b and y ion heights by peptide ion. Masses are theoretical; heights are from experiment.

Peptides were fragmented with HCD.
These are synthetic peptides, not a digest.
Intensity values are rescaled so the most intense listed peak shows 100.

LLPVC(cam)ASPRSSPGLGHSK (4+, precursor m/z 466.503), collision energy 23
227.175 (10) b2
428.225 (2) y4
480.905 (3) y14+++
513.928 (1) y15+++
546.279 (100) y16+++
583.974 (1) y17+++
605.320 (2) y12++
640.839 (3) y13++
720.854 (15) y14++
770.388 (3) y15++

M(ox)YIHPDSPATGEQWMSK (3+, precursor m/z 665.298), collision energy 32
147.113 (70) y1
234.145 (77) y2
311.106 (30) b2
365.185 (43) y3
424.190 (43) b3
430.684 (27) b7++
433.197 (10) y7++
479.210 (23) b8++
483.721 (10) y8++
551.265 (57) y4
561.249 (43) b4
567.766 (13) y10++
658.302 (7) b5
679.323 (43) y5
773.329 (13) b6
808.366 (27) y6
860.361 (90) b7
865.387 (100) y7
966.435 (77) y8
1028.451 (47) b9
1037.472 (27) y9
1134.525 (17) y10
1186.520 (7) b11
1433.637 (7) y13

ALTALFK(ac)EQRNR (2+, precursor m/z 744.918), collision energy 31
175.119 (100) y1
185.128 (59) b2
286.176 (90) b3
289.162 (21) y2
357.213 (81) b4
470.297 (37) b5
510.273 (38) y7++
566.815 (20) y8++
573.322 (66) y4
602.333 (56) y9++
617.366 (17) b6
652.857 (73) y10++
916.514 (13) b8
1019.538 (18) y7
1200.674 (32) b10
1314.716 (50) b11

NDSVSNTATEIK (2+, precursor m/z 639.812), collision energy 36
147.113 (21) y1
230.077 (100) b2
260.197 (29) y2
317.109 (30) b3
389.239 (14) y3
490.287 (34) y4
503.210 (2) b5
561.324 (20) y5
662.372 (22) y6
776.415 (20) y7
863.447 (95) y8
962.515 (21) y9
1049.547 (23) y10
1164.574 (2) y11